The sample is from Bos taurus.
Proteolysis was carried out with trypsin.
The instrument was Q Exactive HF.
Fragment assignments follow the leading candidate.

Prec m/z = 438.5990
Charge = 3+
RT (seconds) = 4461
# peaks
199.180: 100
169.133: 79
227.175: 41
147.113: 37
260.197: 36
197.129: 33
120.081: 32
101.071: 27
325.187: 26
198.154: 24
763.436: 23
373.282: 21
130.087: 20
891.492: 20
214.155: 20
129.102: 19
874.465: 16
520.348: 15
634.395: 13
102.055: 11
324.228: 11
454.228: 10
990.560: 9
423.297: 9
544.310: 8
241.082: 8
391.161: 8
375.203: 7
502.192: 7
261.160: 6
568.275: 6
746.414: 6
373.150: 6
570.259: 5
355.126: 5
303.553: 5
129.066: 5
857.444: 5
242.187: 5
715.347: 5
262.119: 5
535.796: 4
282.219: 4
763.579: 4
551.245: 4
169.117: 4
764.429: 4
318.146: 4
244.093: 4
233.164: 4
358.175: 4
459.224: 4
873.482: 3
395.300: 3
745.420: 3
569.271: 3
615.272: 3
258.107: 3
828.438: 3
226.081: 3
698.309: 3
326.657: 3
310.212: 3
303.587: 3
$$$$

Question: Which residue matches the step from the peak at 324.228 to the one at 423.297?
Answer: Gap: 99.069 | Match: valine (V) | Residue mass: 99.068

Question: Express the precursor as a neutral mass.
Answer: By the relation M = (m/z − 1.00728) × 3, M is 1312.775 Da.

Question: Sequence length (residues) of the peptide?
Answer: 11 residues in total.

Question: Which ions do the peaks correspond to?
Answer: 147.113 is y1, 260.197 is y2, 373.282 is y3, 520.348 is y4, 634.395 is y5, 763.436 is y6, 891.492 is y7, 990.560 is y8, 544.310 is y9 2+, 227.175 is b2, 324.228 is b3, 423.297 is b4, 129.102 is y1-H2O, 130.087 is y1-NH3, 242.187 is y2-H2O, 745.420 is y6-H2O, 746.414 is y6-NH3, 873.482 is y7-H2O, 874.465 is y7-NH3, 535.796 is y9-NH3 2+, 199.180 is a2, 395.300 is a4, 169.133 is internal PV-CO, 197.129 is internal PV, 226.081 is internal EN-H2O, 233.164 is internal FL-CO, 244.093 is internal EN, 258.107 is internal QE, 261.160 is internal FL, 262.119 is internal NF, 310.212 is internal LPV, 325.187 is internal PVQ, 373.150 is internal ENF-H2O, 375.203 is internal NFL, 391.161 is internal ENF, 454.228 is internal PVQE, 568.275 is internal PVQEN, 101.071 is Imm-Q, 102.055 is Imm-E, 120.081 is Imm-F

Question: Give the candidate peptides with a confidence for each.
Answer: LLPVQENFLLK (0.99)